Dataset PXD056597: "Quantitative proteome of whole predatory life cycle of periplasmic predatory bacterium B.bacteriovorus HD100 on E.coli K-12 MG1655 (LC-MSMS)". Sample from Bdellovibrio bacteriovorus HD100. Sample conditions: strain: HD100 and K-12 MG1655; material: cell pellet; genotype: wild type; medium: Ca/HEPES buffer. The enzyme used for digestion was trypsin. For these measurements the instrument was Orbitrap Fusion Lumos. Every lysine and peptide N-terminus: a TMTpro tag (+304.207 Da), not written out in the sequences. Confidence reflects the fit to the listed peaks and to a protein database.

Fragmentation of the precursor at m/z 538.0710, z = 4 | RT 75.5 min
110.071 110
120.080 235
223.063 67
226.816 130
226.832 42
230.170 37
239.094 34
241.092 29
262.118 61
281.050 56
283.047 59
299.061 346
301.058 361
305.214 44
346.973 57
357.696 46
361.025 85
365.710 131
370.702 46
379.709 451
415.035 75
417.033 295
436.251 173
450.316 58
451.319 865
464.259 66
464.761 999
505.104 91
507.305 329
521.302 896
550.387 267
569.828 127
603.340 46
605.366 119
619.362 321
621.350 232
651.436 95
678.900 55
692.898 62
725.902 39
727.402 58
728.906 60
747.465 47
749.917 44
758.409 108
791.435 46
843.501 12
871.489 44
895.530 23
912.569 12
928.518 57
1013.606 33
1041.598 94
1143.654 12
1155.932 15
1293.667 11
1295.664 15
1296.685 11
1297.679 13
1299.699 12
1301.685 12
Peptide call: GGTTHIGLPVFNTVK
Confidence: high
Close rivals: none in contention
Modifications: only the fixed ones
Theoretical neutral mass: 2148.2552 Da
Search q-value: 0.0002
Organism: Bdellovibrio bacteriovorus
Measured neutral mass: 2148.255 Da
Peak labels:
110.071 H immonium
120.080 F immonium
262.118 int FN
305.214 intact tag
370.702 b5-H2O++
379.709 b5++
436.251 b6++
451.319 y1+
464.761 b7++
521.302 b8++
550.387 y2+
569.828 b9++
603.340 b4-H2O+
619.362 b10++
621.350 b4+
651.436 y3+
692.898 b11++
747.465 y4-H2O+
749.917 b12++
758.409 b5+
791.435 b13-H2O++
843.501 a6+
871.489 b6+
928.518 b7+
1013.606 a8+
1041.598 b8+